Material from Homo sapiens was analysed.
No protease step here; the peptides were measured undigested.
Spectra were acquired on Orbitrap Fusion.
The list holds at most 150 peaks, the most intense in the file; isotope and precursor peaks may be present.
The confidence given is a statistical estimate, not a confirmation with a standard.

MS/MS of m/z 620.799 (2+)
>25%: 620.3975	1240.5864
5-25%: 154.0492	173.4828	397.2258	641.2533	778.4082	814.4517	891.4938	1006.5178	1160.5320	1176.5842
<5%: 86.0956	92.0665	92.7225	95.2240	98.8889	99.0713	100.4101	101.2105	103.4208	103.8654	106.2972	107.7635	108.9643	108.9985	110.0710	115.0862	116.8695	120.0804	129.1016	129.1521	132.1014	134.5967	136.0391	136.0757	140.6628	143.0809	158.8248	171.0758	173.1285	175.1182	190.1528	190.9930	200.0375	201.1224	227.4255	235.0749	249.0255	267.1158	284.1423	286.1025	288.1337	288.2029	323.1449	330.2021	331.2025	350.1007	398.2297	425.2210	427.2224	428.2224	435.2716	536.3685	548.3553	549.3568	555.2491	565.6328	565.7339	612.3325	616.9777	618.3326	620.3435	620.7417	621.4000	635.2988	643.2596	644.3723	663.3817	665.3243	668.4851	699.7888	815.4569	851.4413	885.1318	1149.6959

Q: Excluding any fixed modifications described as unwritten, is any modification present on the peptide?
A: Yes (oxidation on M2).

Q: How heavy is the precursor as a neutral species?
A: Taking the proton mass 1.00728 off the m/z and then multiplying by 2 gives 1239.583 Da.

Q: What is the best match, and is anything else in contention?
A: SM(ox)DIDDFIRL (very strong)

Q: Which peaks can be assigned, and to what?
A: 132.1014: y1 +L, 288.2029: y2 +R, 548.3553: y4 +FI, 663.3817: y5 +D, 778.4082: y6 +D, 891.4938: y7 +I, 1006.5178: y8 +D, 235.0749: b2 +SM(ox), 350.1007: b3 +D, 555.2491: b9^2, 171.0758: b2-64, 286.1025: b3-64, 1240.5864: prec, 86.0956: imm(L/I), 120.0804: imm(F), 549.3568: y4 13C

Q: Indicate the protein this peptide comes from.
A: Dimethyladenosine transferase (DIMT1, Q9UNQ2), residues 292 to 301.

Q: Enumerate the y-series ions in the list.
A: y1, y2, y4, y5, y6, y7 and y8.